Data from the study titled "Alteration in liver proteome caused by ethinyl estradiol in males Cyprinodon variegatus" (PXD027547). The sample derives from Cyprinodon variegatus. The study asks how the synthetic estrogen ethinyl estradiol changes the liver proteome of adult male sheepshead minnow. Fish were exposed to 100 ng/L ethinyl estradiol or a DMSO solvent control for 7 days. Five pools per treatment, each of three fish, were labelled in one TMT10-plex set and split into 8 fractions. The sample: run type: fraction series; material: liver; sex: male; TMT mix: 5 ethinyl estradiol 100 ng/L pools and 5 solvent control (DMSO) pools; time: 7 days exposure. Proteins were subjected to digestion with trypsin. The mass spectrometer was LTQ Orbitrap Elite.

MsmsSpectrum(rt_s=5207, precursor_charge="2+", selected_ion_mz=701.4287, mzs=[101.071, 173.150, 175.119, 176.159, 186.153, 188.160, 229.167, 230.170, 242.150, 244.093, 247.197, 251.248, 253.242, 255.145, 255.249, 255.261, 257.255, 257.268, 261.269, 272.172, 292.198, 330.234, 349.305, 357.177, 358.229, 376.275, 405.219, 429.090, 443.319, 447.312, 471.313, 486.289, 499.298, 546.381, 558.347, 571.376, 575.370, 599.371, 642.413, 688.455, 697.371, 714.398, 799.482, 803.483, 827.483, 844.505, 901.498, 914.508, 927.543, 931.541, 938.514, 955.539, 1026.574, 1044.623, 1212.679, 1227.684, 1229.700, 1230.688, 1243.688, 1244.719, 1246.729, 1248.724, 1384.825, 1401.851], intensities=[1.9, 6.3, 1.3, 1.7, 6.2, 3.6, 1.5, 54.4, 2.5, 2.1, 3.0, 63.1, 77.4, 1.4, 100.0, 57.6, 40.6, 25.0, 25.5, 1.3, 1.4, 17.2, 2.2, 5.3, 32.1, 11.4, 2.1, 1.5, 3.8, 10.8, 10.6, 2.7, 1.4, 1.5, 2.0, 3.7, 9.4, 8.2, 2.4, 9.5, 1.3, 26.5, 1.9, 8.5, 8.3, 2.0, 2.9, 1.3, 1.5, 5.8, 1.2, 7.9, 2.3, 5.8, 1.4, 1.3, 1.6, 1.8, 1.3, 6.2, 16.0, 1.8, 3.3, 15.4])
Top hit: (+229.16)-QLQDLQAK(+229.16)
Confidence: very strong, 99%
Monoisotopic mass: 1400.8393 Da | Precursor error: +2.5 ppm | Share of listed intensity explained: 36% | Cleavages seen: 7 of 7 | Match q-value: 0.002 | Source protein: Medium-chain acyl-CoA ligase ACSF2, mitochondrial (A0A3Q2E2I4) | Organism: Cyprinodon variegatus | Precursor neutral mass: 1400.843 Da | Order not shown by the fragments: none
Peaks accounted for: 376.275: y1, 447.312: y2, 575.370: y3, 688.455: y4, 803.483: y5, 931.541: y6, 1044.623: y7, 358.229: b1, 471.313: b2, 599.371: b3, 714.398: b4, 827.483: b5, 955.539: b6, 1026.574: b7, 558.347: y3-NH3, 914.508: y6-NH3, 697.371: b4-NH3, 938.514: b6-NH3, 330.234: a1, 443.319: a2, 571.376: a3, 799.482: a5, 927.543: a6, 1401.851: prec, 357.177: int LQD, 101.071: imm. Q, 230.170: cleaved tag